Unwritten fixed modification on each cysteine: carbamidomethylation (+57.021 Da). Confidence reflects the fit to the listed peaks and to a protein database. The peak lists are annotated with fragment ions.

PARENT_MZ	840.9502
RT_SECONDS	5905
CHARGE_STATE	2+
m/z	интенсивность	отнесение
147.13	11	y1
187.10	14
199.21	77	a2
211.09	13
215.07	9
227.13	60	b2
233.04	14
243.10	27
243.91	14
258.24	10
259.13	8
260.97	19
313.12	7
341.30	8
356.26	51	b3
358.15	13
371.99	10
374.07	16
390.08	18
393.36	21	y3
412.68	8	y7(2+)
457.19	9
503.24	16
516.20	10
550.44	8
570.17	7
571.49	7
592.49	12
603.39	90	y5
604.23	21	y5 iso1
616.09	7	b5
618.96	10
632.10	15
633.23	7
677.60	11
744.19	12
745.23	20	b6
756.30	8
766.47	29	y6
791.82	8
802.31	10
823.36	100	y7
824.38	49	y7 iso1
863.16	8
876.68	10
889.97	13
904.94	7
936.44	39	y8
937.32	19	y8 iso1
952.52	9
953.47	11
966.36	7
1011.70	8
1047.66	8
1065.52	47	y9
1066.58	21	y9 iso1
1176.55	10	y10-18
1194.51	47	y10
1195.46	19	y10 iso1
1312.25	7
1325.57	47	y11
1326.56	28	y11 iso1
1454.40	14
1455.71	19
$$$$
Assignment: LLEMEEIGYPLFVK - 99%
Chemical formula: C80H125N15O22S
Error: +0.8 ppm
Backbone bonds with an ion: 10 of 13
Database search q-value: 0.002
Protein: D-alanine--D-alanine ligase (ddl, D6GSH4)
Residues: 166-179
Precursor neutral mass: 1679.886 Da
Order taken from the database: P10-L11, F12-V13

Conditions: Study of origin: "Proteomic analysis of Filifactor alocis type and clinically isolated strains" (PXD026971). The analysed material came from Filifactor alocis. Recorded for this sample: material: cells; medium: fastidious anaerobe agar; time: 3 days; extract: tryptic digest (PreOmics iST). Peptides were produced with trypsin as the protease. Measured on Orbitrap Fusion (HCD). MS2 resolution: low (0.5 m/z tolerance).